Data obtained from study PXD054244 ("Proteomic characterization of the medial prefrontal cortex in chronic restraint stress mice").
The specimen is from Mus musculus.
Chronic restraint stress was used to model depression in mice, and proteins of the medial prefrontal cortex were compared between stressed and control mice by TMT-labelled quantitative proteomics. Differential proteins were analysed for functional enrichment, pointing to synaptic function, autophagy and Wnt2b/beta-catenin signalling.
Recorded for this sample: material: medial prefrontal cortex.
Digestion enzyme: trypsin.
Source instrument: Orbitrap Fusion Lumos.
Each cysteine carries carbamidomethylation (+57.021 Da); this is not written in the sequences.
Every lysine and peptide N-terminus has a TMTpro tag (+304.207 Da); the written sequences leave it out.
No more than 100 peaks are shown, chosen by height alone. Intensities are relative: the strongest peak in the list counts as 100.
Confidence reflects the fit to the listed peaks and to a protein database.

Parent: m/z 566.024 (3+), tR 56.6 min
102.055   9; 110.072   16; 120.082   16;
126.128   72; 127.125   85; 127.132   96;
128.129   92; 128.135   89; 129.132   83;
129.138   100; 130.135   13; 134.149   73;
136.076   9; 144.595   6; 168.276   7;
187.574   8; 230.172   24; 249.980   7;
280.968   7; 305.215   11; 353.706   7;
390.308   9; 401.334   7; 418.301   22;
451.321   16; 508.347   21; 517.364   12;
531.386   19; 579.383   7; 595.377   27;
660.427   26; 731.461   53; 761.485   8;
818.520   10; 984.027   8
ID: LLEAIGSLSGK (confidence 98%)
Molecular formula: C64[13C]14H136N14[15N]4O22; Bonds covered: 7 of 10; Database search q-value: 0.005; Source protein: U3 small nucleolar RNA-associated protein 14 homolog A (Utp14a, Q640M1); Location: 46-56; Observed mass: 1695.050 Da
Ion assignments:
ion	m/z
E immonium	102.055
reporter ion	126.128
reporter ion	127.125
reporter ion	127.132
reporter ion	128.129
reporter ion	128.135
reporter ion	129.132
reporter ion	129.138
reporter ion	130.135
reporter ion	134.149
intact tag	305.215
a1+	390.308
b1+	418.301
y1+	451.321
y2+	508.347
b2+	531.386
y3+	595.377
b3+	660.427
b4+	731.461